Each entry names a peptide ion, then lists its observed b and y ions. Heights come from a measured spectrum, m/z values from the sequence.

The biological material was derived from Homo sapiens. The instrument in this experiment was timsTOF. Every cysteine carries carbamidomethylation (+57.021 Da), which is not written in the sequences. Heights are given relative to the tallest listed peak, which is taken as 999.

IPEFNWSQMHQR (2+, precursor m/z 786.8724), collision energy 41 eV
303.18(362)(y2) 340.19(483)(b3) 440.24(411)(y3) 487.26(999)(b4) 571.28(379)(y4) 601.30(258)(b5) 699.34(403)(y5) 786.37(612)(y6)
787.38(604)(b6) 972.45(620)(y7) 1086.49(185)(y8) 1233.56(612)(y9)

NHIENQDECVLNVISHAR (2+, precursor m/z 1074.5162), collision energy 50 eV
252.11(999)(b2) 470.25(243)(y4) 494.24(474)(b4) 796.44(166)(y7) 851.36(640)(b7) 909.53(743)(y8) 1140.44(423)(b9)

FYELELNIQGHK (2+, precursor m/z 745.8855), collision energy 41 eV
311.14(632)(b2) 341.19(453)(y3) 440.18(601)(b3) 553.27(492)(b4) 582.34(211)(y5) 696.38(601)(y6) 795.39(414)(b6) 809.46(507)(y7)
938.51(749)(y8) 1051.59(999)(y9) 1180.63(70)(y10)

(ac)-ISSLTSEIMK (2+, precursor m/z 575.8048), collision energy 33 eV
243.13(275)(b2) 330.17(349)(b3) 607.31(331)(y5) 708.36(999)(y6) 821.44(414)(y7) 908.48(432)(y8)

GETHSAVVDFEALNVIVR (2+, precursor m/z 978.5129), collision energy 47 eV
274.19(636)(y2) 512.21(999)(b5) 583.25(696)(b6) 682.32(353)(b7) 713.47(434)(y6) 781.38(484)(b8) 1043.48(383)(b10) 1060.61(474)(y9)
1175.64(666)(y10) 1274.71(646)(y11) 1373.78(807)(y12) 1531.85(212)(y14)

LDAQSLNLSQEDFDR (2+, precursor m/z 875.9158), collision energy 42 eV
229.12(454)(b2) 290.15(330)(y2) 300.16(723)(b3) 428.21(410)(b4) 437.21(140)(y3) 515.25(302)(b5) 552.24(259)(y4) 628.33(373)(b6)
681.28(243)(y5) 742.37(367)(b7) 809.34(491)(y6) 855.46(330)(b8) 896.37(999)(y7) 1009.46(313)(y8) 1070.55(194)(b10) 1123.50(178)(y9)
1199.59(373)(b11) 1236.59(302)(y10) 1323.62(205)(y11) 1637.74(49)(y14)

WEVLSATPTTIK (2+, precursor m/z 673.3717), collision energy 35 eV
361.24(799)(y3) 415.20(999)(b3) 559.34(837)(y5) 660.39(409)(y6) 731.43(723)(y7) 931.55(647)(y9) 1030.61(86)(y10) 1159.66(266)(y11)

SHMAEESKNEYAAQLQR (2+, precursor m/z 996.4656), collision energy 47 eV
356.14(567)(b3) 416.26(184)(y3) 427.18(545)(b4) 556.22(276)(b5) 685.26(999)(b6) 686.39(425)(y6) 849.46(198)(y7) 900.39(64)(b8)
1636.79(397)(y14)